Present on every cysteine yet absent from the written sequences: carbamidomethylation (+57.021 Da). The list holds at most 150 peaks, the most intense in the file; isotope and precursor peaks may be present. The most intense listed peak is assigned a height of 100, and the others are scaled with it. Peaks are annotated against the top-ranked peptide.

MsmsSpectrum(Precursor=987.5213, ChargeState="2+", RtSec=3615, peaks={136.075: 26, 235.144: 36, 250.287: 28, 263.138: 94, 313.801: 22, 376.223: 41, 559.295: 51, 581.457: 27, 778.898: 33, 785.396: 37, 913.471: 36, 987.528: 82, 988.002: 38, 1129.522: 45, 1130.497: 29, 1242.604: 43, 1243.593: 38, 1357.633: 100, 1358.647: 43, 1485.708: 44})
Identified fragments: 559.295 (y4) | 785.396 (y6 +PE) | 1129.522 (y9 +TEN) | 1242.604 (y10 +L) | 1357.633 (y11 +D) | 263.138 (b2 +YV) | 376.223 (b3 +I) | 235.144 (a2) | 136.075 (imm(Y)) | 1358.647 (y11 isotope)
First choice: YVILKDLTENPEPTWR
Match probability: 0.99
Calculated mass: 1973.0258 Da; Precursor error: +1.1 ppm; Intensity explained: 58%; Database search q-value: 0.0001; Organism: Aspergillus brasiliensis; Measured neutral mass: 1973.028 Da

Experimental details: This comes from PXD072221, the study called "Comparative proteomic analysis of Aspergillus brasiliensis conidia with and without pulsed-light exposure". In terms of species, the sample is from Aspergillus brasiliensis CBS 101740. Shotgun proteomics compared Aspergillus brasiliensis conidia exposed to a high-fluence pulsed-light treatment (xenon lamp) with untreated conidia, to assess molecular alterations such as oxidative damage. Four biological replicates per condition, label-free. Protein cleavage by trypsin. These spectra were measured on Q Exactive HF.